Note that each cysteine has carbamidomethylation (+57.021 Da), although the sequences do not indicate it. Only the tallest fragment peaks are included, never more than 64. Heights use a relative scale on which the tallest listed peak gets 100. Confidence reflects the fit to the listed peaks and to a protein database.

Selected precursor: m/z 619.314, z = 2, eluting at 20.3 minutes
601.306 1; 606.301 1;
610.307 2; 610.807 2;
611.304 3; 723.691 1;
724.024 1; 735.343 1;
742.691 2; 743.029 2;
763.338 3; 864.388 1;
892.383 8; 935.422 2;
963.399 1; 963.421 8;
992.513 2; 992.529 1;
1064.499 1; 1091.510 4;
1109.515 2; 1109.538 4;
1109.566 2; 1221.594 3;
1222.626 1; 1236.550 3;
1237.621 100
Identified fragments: y8 = 992.513, b7 = 763.338, b8 = 892.383, b9 = 963.399, b10 = 1091.510, a7 = 735.343, a9 = 935.422, precursor-H2O 2+ = 610.307, precursor-NH3 2+ = 610.807, precursor = 1237.621, precursor-NH3 2+ 13C = 611.304
Suggested sequence: SSAQLM[Oxidation]EEAKK
Reliability: 90%
Modifications: oxidation on M6; Intensity explained: 78%; Source protein: Aspartate--tRNA ligase (aspS, A0A3M7TJF7); Location: 55-65; Residues whose order the peaks leave open: S1-A3, Q4-E7

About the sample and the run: The sample derives from Chryseobacterium nematophagum. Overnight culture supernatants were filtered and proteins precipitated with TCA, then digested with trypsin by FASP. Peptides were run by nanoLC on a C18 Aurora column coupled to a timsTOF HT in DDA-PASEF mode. Cleaved with trypsin. Data acquired on timsTOF HT.